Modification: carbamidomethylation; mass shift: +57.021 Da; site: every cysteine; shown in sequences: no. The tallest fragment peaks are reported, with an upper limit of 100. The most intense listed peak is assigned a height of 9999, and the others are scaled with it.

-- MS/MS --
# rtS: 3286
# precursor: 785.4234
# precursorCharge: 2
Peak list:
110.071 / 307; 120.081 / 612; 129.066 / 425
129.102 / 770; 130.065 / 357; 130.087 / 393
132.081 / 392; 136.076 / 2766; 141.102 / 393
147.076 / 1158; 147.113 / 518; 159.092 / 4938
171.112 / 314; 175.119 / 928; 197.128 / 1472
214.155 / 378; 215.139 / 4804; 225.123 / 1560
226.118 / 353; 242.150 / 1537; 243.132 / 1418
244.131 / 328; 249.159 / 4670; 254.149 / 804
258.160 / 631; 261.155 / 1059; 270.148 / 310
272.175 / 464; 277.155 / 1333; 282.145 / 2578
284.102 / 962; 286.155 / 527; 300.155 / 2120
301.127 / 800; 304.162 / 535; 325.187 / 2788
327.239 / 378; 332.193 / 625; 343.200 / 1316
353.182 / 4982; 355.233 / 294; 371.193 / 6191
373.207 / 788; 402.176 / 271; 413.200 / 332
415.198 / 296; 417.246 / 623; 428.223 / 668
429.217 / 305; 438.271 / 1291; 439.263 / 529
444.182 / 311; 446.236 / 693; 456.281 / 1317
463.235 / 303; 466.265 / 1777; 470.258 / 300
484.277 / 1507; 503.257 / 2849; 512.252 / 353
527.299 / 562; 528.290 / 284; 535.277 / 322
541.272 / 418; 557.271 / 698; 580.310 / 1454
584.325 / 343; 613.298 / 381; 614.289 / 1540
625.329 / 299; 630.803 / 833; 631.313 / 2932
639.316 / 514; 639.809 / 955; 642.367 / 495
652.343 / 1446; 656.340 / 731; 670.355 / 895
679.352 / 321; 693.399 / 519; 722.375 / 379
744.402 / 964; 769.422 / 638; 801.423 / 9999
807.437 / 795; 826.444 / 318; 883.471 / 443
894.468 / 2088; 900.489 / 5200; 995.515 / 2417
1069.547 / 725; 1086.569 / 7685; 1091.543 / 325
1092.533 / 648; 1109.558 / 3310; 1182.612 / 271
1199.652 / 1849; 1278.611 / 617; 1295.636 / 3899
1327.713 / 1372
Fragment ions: y1 (147.113), y2 (261.155), y3 (332.193), y4 (446.236), y5 (503.257), y6 (631.313), y7 (744.402), y8 (801.423), y9 (900.489), y10 (1086.569), y11 (1199.652), y13 (1327.713), b2 (243.132), b3 (300.155), b4 (371.193), b5 (484.277), b6 (670.355), b7 (769.422), b8 (826.444), y1-H2O (129.102), y1-NH3 (130.087), y2-NH3 (244.131), y4-H2O (428.223), y6-NH3 (614.289), y9-NH3 (883.471), y10-NH3 (1069.547), y10-NH3++ (535.277), b2-H2O (225.123), b3-H2O (282.145), b4-H2O (353.182), b5-H2O (466.265), b6-H2O (652.343), a2 (215.139), a4 (343.200), a5 (456.281), GA internal (129.066), IG internal (171.112), IQ-CO internal (214.155), IQ internal (242.150), WV-CO internal (258.160), WV internal (286.155), IGAI internal (355.233), imm W (159.092)
Sequences that fit:
* EIGAIWVGIQGNANK (0.99)
Theoretical neutral mass: 1568.8311 Da; Error: +0.7 ppm; Share of listed intensity explained: 62%; Backbone bonds with an ion: 13 of 14; From protein: Pathogenesis-related protein 5-like (PSYICH_LOCUS6221, A0A9P0CP84); Protein positions: 30-44; Taxon: Psylliodes chrysocephalus

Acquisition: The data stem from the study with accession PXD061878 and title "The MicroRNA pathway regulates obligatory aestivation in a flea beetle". The material is from Psylliodes chrysocephalus. The sample: material: whole body, adult females (pool of 4). Enzyme used for proteolysis: trypsin. Measured on Q Exactive (HCD).